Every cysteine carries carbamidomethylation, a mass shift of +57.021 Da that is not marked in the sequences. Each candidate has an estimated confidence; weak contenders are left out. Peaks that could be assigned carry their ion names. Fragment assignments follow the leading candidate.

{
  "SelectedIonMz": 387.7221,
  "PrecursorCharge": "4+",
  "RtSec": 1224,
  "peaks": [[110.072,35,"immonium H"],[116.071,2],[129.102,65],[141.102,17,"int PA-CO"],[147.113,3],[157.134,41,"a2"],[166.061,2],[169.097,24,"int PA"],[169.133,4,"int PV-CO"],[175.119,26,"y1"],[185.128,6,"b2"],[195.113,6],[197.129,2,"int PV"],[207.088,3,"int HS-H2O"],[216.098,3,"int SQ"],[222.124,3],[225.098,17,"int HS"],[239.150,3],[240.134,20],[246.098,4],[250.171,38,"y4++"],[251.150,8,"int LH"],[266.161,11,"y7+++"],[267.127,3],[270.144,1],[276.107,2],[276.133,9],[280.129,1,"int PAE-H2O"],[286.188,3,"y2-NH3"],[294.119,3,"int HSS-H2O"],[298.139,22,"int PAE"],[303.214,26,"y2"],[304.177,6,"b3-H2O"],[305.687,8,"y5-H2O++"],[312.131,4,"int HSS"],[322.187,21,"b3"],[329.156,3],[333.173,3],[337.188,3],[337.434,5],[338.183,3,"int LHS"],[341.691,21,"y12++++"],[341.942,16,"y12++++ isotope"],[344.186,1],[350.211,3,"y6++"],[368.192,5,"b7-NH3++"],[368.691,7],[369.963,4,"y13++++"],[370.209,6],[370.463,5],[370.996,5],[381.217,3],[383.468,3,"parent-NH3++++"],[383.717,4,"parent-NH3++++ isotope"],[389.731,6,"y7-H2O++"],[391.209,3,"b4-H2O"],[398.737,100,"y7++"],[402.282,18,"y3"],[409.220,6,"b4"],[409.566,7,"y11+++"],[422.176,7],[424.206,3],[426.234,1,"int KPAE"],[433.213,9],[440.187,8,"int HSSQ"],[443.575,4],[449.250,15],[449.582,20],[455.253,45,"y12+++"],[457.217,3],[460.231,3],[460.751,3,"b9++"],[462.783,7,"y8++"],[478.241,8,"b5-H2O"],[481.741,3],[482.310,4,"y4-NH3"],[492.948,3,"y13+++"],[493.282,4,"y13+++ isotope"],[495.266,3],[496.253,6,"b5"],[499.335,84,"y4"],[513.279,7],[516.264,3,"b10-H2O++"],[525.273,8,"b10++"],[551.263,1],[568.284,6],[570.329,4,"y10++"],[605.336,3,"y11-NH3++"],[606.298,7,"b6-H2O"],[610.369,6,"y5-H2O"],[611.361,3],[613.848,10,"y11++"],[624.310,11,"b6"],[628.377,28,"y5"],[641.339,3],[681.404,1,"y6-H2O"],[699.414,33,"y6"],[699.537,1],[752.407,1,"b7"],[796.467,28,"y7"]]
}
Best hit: ALHSSQKPAEPVKR (very strong)
Formula: C67H114N22O20
Share of listed intensity explained: 77%
Backbone bonds with an ion: 13 of 13
From protein: Serine/threonine-protein kinase 25 (STK25, O00506)
Location: 338-351
Precursor neutral mass: 1546.859 Da

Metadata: The material is from Homo sapiens. Fragmentation: HCD.